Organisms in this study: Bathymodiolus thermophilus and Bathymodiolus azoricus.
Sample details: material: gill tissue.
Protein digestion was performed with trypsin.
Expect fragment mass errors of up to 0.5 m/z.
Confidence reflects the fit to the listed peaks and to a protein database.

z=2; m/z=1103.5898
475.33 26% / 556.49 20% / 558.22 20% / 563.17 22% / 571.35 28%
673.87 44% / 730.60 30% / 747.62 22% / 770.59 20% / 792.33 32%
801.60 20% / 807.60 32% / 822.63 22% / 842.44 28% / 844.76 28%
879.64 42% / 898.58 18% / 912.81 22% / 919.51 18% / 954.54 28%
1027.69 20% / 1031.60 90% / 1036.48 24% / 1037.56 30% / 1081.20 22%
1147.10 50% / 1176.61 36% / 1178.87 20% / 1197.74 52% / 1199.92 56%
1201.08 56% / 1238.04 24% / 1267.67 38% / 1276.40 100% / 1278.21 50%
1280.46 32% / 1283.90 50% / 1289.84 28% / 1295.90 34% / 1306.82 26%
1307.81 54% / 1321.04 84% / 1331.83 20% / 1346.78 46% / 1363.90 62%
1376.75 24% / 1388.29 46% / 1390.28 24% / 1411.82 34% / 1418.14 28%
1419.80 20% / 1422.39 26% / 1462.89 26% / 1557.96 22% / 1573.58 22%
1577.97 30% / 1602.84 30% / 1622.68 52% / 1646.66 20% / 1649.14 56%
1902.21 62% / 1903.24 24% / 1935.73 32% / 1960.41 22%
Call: GGTATAVADVGQFTSIVGVAVGTK [strong, 90%]
Mods: none | Mass error: +0.4 ppm | Share of listed intensity explained: 25% | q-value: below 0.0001 | Neutral mass: 2205.165 Da | Stretches of unproven order: G1-V7, T14-I16, V17-V19, A20-V21, G22-K24
Fragment annotation: 475.33 -> y5, 556.49 -> y6-H2O, 558.22 -> b7, 730.60 -> y8, 912.81 -> y10-H2O, 1031.60 -> y11, 1178.87 -> y12, 1289.84 -> y13-NH3, 1306.82 -> y13, 1363.90 -> y14, 1462.89 -> y15, 1557.96 -> b17-H2O, 1577.97 -> y16, 1649.14 -> y17, 1902.21 -> b21, 1903.24 -> b21 13C